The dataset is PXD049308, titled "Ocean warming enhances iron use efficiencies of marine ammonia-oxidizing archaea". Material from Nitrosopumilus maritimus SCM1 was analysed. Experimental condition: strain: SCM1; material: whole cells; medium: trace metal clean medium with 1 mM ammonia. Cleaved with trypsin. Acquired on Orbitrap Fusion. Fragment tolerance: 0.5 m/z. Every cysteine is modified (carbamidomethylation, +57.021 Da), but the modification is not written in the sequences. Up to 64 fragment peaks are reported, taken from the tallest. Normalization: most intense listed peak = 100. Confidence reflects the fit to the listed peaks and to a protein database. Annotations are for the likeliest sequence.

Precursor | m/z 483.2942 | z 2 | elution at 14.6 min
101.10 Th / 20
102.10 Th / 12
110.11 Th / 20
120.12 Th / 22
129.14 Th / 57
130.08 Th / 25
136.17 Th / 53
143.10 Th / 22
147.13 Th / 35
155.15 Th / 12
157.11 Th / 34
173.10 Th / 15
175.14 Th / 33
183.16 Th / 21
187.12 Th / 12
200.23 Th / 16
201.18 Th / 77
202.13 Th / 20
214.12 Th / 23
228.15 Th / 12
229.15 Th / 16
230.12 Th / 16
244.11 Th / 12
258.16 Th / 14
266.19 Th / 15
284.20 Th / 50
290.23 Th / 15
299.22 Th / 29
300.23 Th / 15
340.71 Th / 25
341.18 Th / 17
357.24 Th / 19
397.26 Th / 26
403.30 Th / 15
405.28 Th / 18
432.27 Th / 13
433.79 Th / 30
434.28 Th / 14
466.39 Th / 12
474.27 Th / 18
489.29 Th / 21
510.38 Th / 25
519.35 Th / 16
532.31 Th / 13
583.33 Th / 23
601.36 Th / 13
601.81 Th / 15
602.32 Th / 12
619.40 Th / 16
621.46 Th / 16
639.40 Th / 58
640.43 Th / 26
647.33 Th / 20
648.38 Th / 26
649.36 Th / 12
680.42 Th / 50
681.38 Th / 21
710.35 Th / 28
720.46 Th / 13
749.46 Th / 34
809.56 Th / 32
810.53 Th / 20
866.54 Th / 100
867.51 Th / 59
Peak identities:
ion	m/z
imm. H	110.11
a2	129.14
y1	147.13
b2	157.11
b3	214.12
y2-H2O	266.19
y2	284.20
y3	397.26
y7²⁺	405.28
y8²⁺	433.79
precursor-H2O²⁺	474.27
y4	510.38
y5	639.40
y5+i	640.43
y7	809.56
y7+i	810.53
y8	866.54
y8+i	867.51
Peptide call: VGGIEIIHK
Confidence: 0.99
Modified residues: none; Formula: C44H76N12O12; Mass error: +3.4 ppm; Share of listed intensity explained: 41%; Backbone bonds with an ion: 8 of 8; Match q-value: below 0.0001; Source protein: Carbamoyl phosphate synthase arginine-specific large chain (Nmar_1085, A9A4K3); Taxon: Nitrosopumilus maritimus; Order not shown by the fragments: none